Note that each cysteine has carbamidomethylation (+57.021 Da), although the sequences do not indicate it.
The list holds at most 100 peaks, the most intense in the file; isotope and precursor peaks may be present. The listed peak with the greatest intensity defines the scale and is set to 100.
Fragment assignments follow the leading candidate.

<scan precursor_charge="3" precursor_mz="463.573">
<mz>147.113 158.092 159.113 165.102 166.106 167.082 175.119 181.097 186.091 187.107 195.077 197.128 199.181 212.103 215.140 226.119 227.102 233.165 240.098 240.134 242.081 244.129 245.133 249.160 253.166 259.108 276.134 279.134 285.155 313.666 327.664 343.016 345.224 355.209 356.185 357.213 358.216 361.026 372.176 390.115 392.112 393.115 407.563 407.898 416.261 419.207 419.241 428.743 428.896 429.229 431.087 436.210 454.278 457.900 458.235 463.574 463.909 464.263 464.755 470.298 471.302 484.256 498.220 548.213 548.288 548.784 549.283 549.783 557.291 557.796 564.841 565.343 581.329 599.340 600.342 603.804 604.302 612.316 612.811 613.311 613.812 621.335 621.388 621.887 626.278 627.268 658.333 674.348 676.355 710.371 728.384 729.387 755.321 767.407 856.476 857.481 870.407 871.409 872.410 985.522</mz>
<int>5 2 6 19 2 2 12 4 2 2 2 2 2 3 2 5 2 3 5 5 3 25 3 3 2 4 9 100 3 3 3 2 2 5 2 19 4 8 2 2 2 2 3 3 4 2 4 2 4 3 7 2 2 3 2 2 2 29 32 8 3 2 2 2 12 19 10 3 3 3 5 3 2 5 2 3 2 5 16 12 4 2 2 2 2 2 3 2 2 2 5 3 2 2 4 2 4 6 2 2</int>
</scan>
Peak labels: 147.11 y1, 244.13 y2, 357.21 y3, 470.30 y4, 599.34 y5, 728.38 y6, 856.48 y7, 428.74 y7 2+, 985.52 y8, 557.29 y9 2+, 276.13 b2, 226.12 y2-H2O, 227.10 y2-NH3, 581.33 y5-H2O, 710.37 y6-H2O, 356.19 y6-NH3 2+, 484.26 y8-H2O 2+, 548.29 y9-H2O 2+, 548.78 y9-NH3 2+, 612.32 y10-H2O 2+, 612.81 y10-NH3 2+, 259.11 b2-NH3, 457.90 p-NH3 3+, 463.57 p 3+, 372.18 int EEL, 245.13 y2 iso1, 358.22 y3 iso1, 458.24 p-NH3 3+ iso1, 463.91 p 3+ iso1, 471.30 y4 iso1, 549.28 y9-NH3 2+ iso1, 549.78 y9-NH3 2+ iso2, 557.80 y9 2+ iso1, 600.34 y5 iso1, 613.31 y10-NH3 2+ iso1, 613.81 y10-NH3 2+ iso2, 729.39 y6 iso1, 857.48 y7 iso1
Potential peptides: {"FQQEKEELIN(-nh3)K": "75%", "something else": "25%"}
Measured neutral mass: 1387.697 Da

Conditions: This one is from Homo sapiens. Crosslinking mass spectrometry of purified recombinant human MRE11-RAD50-NBS1 (MRN) complex bound to DNA in the presence of ATM, to support cryo-EM structural models of DNA end sensing. One crosslinked gel sample was injected twice with two stepped collision energy settings. Proteins were cut into peptides with trypsin. Instrument | Orbitrap Exploris 480. Peaks come from MaxQuant's processed lists, in which most multiply charged fragments are given as 1+.